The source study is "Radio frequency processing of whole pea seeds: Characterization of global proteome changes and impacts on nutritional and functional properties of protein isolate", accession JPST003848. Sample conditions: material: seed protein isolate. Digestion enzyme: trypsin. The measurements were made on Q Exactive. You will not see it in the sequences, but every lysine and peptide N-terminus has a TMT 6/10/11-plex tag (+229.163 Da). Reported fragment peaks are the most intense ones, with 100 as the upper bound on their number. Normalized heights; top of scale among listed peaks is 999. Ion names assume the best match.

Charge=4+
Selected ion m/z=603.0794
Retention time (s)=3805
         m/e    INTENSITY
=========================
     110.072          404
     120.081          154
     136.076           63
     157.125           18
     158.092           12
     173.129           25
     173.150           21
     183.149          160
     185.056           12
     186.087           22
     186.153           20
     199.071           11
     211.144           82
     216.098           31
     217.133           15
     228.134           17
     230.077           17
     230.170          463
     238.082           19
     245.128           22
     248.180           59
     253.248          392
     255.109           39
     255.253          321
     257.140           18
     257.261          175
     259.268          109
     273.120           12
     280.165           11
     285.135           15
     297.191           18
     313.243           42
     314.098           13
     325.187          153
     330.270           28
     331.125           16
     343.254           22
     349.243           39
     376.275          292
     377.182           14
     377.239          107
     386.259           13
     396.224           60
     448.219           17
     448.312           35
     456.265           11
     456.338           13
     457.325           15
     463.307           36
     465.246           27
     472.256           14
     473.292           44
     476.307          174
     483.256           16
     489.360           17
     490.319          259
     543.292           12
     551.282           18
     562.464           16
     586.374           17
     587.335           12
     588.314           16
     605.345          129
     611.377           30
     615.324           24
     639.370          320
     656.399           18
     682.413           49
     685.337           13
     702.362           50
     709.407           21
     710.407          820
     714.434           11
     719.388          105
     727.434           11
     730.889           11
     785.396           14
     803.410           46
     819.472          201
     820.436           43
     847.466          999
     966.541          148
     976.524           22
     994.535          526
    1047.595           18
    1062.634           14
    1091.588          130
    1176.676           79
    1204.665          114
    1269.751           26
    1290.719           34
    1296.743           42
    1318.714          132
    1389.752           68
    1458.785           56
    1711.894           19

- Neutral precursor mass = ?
  That works out to 2408.288 Da: (m/z − 1.00728) × 4.

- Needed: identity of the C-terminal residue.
  K, lysine.

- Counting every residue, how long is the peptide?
  Peptide length = 17 residues.

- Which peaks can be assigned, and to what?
  376.275: y1, 490.319: y2, 605.345: y3, 719.388: y4, 820.436: y5, 377.239: b1, 476.307: b2, 639.370: b3, 710.407: b4, 847.466: b5, 994.535: b6, 1091.588: b7, 1204.665: b8, 1318.714: b9, 1389.752: b10, 473.292: y2-NH3, 587.335: y3-H2O, 588.314: y3-NH3, 702.362: y4-NH3, 803.410: y5-NH3, 976.524: b6-H2O, 1458.785: b11-H2O, 349.243: a1, 448.312: a2, 611.377: a3, 682.413: a4, 819.472: a5, 966.541: a6, 1176.676: a8, 1290.719: a9, 158.092: internal-NA-CO, 183.149: internal-PI-CO, 186.087: internal-NA, 211.144: internal-PI, 216.098: internal-TN, 217.133: internal-FP-CO, 228.134: internal-IN, 230.077: internal-ND, 245.128: internal-FP, 255.109: internal-NAS-H2O, 257.140: internal-HF-CO, 273.120: internal-NAS, 285.135: internal-HF, 325.187: internal-PIN, 331.125: internal-TND, 396.224: internal-PINA, 472.256: internal-FPIN, 483.256: internal-PINAS, 110.072: imm. H, 120.081: imm. F, 136.076: imm. Y, 230.170: whole tag

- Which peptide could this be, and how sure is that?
  FVYAHFPINASITNDNK
Estimated probability: 99%
Other possibilities: -

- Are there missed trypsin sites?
  No.